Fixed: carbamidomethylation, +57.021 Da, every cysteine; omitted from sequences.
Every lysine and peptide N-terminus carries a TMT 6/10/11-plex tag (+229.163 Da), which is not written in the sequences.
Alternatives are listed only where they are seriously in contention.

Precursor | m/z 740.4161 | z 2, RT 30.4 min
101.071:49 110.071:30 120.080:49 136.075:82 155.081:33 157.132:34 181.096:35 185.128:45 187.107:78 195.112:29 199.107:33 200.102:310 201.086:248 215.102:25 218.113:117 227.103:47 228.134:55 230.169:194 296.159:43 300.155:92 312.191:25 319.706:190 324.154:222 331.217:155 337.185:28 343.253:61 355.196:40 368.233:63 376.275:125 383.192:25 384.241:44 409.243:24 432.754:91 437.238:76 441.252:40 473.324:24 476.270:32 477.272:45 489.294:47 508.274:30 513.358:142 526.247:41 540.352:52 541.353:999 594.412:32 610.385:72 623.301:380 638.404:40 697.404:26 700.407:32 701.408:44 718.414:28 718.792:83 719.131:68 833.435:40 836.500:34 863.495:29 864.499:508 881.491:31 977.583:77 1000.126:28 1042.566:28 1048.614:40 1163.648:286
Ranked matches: {"TPLPPELADVQA": 0.99}
Modifications: only the fixed ones
Calculated monoisotopic mass: 1478.8183 Da
Precursor mass error: -0.5 ppm
Cleavages seen: 8 of 11
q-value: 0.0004
From protein: Zinc finger protein 706 (ZNF706, Q5ZMM5)
Position in protein: 65-76
Neutral mass: 1478.818 Da
Peak annotations:
m/z 101.071: Q immonium
m/z 157.132: LA-CO internal
m/z 185.128: LA internal
m/z 187.107: DV-CO internal
m/z 195.112: PP internal
m/z 199.107: PE-CO internal
m/z 200.102: y2-H2O
m/z 201.086: y2-NH3
m/z 215.102: DV internal
m/z 218.113: y2
m/z 227.103: PE internal
m/z 228.134: VQ internal
m/z 230.169: intact tag
m/z 300.155: y3-NH3
m/z 324.154: PPE internal
m/z 331.217: b1
m/z 437.238: LPPE internal
m/z 508.274: PPELA internal
m/z 513.358: a3
m/z 526.247: PELAD internal
m/z 541.353: b3
m/z 623.301: PPELAD internal
m/z 638.404: b4
m/z 836.500: a6
m/z 864.499: b6
m/z 977.583: b7
m/z 1048.614: b8
m/z 1163.648: b9

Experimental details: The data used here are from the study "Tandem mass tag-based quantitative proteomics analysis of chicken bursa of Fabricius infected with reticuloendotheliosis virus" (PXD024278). Sample species: Gallus gallus. Conditions of this sample: strain: specific-pathogen-free chicken; material: bursa of Fabricius; fraction: 5. The proteins were cleaved with trypsin. MS instrument: Q Exactive Plus | fragmentation: HCD.